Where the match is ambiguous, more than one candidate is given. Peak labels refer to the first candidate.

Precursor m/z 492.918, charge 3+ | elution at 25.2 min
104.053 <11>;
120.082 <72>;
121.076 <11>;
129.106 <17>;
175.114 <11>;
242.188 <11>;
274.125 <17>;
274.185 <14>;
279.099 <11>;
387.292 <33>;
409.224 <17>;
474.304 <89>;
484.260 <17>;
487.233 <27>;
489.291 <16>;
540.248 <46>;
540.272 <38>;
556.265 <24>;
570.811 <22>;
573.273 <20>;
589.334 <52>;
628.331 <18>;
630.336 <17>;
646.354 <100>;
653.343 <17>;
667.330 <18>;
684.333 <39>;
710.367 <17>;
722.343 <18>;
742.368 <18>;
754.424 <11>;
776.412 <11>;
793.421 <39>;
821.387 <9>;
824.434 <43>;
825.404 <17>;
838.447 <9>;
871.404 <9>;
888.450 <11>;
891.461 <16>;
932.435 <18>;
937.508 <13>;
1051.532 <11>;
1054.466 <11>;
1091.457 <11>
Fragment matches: y(1) +R 175.11, y(2) +V 274.19, y(4) +SL 474.30, y(5) +D 589.33, y(6) +G 646.35, y(7) +F 793.42, b(5) 556.27, b(6) +Q 684.33, y(6)-H2O 628.33, y(7)-NH3 776.41, b(8)-NH3 871.40, precursor-NH3+++ 487.23, imm F 120.08
Candidate: TPVEEQFGDSLVR, probability 90%
Monoisotopic mass: 1475.7256 Da; Backbone bonds with an ion: 7 of 12; Taxon: Opisthorchis viverrini; Precursor neutral mass: 1475.732 Da

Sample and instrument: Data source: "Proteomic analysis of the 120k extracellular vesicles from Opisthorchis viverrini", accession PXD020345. Species: Opisthorchis viverrini. For digestion, trypsin was used. Recorded on TripleTOF 6600.